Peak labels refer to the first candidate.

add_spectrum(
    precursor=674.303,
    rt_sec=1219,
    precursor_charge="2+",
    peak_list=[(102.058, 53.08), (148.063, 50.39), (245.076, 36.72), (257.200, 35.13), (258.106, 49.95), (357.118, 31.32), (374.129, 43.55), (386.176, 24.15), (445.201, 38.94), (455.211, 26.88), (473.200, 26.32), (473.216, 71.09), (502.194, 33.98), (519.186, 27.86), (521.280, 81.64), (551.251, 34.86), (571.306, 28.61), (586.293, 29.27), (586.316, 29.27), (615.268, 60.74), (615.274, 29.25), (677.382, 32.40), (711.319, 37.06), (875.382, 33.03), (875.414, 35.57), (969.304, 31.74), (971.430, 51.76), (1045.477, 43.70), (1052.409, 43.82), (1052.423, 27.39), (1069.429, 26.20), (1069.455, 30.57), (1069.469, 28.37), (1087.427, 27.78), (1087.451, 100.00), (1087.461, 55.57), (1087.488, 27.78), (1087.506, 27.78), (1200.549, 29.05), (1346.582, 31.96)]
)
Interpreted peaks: y1 (148.06), y7 (875.41), b4 (374.13), b5 (473.20), b6 (586.29), b10 (1087.45), b11 (1200.55), b4-NH3 (357.12), b10-H2O (1069.46), a5 (445.20), immonium E (102.06)
Possible peptides: {"NSDGVLDEQELE": "90%"}
Modified residues: none
Elemental formula: C54H86N14O26
Calculated monoisotopic mass: 1346.5838 Da
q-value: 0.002
From protein: Nucleobindin-1 (NUCB1, Q02818)
Precursor neutral mass: 1346.591 Da

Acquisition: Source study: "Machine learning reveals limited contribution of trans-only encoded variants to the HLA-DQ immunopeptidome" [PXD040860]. Source organism: Homo sapiens. Experimental condition: run type: fraction series; strain: IHW09063; material: HLA-homozygous B lymphoblastoid cells; medium: RPMI with 15% fetal bovine serum and sodium pyruvate; extract: HLA-DQ-bound peptides (SPVL3 antibody affinity eluate); fraction: RP-HPLC fraction 19. No digest: the peptides were measured without adding a protease. Spectra from TripleTOF 5600.